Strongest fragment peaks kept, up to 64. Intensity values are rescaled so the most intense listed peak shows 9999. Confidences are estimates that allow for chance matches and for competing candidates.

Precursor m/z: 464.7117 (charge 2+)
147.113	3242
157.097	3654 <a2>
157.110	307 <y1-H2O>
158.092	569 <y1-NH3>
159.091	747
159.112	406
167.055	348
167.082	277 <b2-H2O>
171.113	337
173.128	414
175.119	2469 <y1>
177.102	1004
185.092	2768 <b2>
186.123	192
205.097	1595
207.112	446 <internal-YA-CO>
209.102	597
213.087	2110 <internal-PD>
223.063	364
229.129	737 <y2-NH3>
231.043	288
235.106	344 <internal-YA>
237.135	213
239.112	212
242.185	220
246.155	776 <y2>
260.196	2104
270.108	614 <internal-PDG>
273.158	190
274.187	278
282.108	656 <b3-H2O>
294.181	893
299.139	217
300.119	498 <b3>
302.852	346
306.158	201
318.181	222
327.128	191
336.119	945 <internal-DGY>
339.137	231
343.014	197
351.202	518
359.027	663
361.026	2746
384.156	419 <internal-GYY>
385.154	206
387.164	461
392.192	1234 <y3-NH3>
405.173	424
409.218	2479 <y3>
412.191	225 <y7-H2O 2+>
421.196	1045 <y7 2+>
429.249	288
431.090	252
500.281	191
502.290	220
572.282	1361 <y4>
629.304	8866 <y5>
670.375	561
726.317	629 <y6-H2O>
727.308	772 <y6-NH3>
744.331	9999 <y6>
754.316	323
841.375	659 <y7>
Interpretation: SPDGYYAR (almost certain)
PTMs: none | Elemental formula: C41H57N11O14 | Source protein: Procollagen-lysine,2-oxoglutarate 5-dioxygenase 2 (PLOD2, O00469) | Neutral mass: 927.409 Da | Order taken from the database: none

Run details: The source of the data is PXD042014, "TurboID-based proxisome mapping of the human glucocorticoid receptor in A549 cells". Sample: Homo sapiens. The sample: strain: A549; material: cells; extract: streptavidin pull-down of biotinylated proteins. For digestion, trypsin was used. Fragmentation: HCD; instrument: Q Exactive HF.